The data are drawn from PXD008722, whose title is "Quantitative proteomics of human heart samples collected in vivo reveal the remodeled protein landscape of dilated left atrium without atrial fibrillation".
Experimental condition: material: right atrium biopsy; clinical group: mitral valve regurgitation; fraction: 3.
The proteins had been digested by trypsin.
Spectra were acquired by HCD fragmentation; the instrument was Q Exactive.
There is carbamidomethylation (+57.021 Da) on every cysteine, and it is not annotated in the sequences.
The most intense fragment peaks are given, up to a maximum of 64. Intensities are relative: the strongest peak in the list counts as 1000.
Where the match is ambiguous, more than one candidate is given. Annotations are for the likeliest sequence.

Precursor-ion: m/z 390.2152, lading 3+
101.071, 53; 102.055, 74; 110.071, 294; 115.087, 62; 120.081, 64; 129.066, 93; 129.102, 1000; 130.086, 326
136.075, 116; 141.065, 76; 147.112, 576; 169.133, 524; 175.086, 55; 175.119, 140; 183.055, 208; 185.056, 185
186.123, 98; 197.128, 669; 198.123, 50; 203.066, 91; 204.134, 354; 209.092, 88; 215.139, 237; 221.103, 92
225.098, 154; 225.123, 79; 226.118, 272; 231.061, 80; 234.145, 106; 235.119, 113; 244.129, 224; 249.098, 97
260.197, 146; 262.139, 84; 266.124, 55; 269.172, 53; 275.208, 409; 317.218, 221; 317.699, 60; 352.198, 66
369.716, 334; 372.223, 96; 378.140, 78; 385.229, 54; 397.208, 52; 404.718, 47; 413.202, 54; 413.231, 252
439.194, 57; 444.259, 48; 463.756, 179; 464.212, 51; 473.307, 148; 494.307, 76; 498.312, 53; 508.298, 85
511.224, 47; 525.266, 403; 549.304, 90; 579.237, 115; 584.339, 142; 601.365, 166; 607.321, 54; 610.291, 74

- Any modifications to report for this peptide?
  No.

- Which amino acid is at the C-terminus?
  K, that is, lysine.

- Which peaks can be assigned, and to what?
  147.112 y_1, 204.134 y_2, 317.218 y_3, 473.307 y_5, 601.365 y_6, 369.716 y_7²⁺, 413.231 y_8²⁺, 463.756 y_9²⁺, 129.102 y_1-H2O, 130.086 y_1-NH3, 186.123 y_2-H2O, 584.339 y_6-NH3, 404.718 y_8-NH3²⁺, 225.123 b_2-H2O, 413.202 b_4-H2O, 102.055 a_1, 215.139 a_2, 101.071 imm. Q, 110.071 imm. H

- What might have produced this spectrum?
  ELTSHQGVLGK
Reliability: 0.99
Also possible: nothing close

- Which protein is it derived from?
  Leucine-rich melanocyte differentiation-associated protein (LRMDA, Q9H2I8), residues 167 to 177.

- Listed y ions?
  y1, y2, y3, y5, y6, y7, y8 and y9.